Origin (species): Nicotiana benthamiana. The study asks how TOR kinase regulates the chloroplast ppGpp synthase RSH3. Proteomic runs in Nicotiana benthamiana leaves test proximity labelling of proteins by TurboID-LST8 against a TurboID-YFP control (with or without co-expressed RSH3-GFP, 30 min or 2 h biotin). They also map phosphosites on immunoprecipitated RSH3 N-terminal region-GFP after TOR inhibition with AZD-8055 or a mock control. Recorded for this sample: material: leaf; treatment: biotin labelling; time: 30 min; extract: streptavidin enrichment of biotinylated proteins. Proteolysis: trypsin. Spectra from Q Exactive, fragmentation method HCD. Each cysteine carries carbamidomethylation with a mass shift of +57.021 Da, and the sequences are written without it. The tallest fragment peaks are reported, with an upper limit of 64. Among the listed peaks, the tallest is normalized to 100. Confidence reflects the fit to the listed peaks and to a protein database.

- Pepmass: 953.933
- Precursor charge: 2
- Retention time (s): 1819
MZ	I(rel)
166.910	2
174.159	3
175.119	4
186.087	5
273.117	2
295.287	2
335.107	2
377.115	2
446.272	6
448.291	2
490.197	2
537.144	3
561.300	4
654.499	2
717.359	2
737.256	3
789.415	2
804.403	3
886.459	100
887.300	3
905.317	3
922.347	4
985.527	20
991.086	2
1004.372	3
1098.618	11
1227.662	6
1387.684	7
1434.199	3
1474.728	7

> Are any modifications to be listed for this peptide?
Nope.

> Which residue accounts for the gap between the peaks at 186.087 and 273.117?
The match is serine (S): gap 87.030, residue mass 87.032.

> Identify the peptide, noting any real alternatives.
ANSCSCELVPEVDTAVR
Conf.: secure
Other possibilities: none close

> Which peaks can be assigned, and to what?
y1 (175.12), b2 (186.09), b3 (273.12), internal-SCE (377.12), y4 (446.27), internal-SCEL (490.20), internal-CSCE (537.14), y5 (561.30), y7 (789.42), y8 (886.46), b8-NH3 (905.32), b8 (922.35), y9 (985.53), b9-NH3 (1004.37), y10 (1098.62), y11 (1227.66), y12 (1387.68), y13 (1474.73)